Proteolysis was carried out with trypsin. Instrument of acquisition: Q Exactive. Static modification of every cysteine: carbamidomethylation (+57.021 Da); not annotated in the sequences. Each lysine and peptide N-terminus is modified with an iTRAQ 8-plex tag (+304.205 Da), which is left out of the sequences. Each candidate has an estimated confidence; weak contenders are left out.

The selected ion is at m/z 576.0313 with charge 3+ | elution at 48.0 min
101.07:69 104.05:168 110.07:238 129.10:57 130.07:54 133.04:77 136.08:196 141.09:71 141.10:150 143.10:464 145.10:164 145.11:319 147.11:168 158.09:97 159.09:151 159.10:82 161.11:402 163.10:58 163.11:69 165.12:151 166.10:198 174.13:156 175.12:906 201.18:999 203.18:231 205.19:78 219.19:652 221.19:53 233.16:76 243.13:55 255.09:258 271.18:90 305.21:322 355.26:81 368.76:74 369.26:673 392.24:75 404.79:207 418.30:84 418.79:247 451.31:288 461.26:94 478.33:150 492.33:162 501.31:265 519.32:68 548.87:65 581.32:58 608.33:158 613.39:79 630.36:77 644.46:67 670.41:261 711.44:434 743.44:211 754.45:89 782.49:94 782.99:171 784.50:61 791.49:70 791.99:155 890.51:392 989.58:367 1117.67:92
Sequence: KVFLENVIR
Assignment confidence: 99%
Alternative assignments: none
PTMs: only the fixed ones
Molecular formula: C66[13C]14H136N20[15N]2O19
Monoisotopic mass: 1725.0762 Da
Error: -2.4 ppm
Explained intensity: 34%
Bond coverage: 7 of 8
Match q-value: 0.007
Order not fixed by the main ion series: V7-I8
Explained peaks:
  158.09 y1-NH3
  175.12 y1
  271.18 y2-NH3
  369.26 b1++
  418.79 b2++
  492.33 b3++
  501.31 y4
  548.87 b4++
  613.39 b5++
  630.36 y5
  670.41 b6++
  711.44 b7-NH3++
  743.44 y6
  890.51 y7
  989.58 y8